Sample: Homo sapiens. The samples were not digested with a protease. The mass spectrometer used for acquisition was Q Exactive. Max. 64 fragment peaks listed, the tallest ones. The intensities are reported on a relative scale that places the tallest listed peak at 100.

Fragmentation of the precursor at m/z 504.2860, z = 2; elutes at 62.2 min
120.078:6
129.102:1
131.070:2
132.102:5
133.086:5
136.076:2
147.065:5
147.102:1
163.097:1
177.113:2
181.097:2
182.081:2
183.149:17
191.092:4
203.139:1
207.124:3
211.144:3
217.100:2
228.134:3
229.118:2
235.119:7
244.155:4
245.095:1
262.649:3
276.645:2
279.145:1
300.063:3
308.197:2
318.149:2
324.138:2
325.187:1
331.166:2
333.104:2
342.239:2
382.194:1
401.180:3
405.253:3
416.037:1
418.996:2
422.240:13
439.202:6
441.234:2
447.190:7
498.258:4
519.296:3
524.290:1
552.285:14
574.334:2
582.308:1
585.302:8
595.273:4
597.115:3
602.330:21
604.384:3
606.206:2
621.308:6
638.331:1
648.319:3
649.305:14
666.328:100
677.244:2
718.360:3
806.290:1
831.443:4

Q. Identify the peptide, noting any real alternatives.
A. M[Oxidation]PPPINPIL, 99%

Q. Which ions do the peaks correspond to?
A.
ion	m/z
y1	132.102
b2-CH4SO	181.097
PI-CO internal	183.149
PI internal	211.144
a2	217.100
IN internal	228.134
b2	245.095
PPI internal	308.197
b3-H2O	324.138
PIN internal	325.187
y3	342.239
PPPI internal	405.253
PPIN internal	422.240
b4	439.202
PPPIN internal	519.296
a5	524.290
b5	552.285
b6-CH4SO	602.330
a6	638.331
b6-H2O	648.319
b6-NH3	649.305
b6	666.328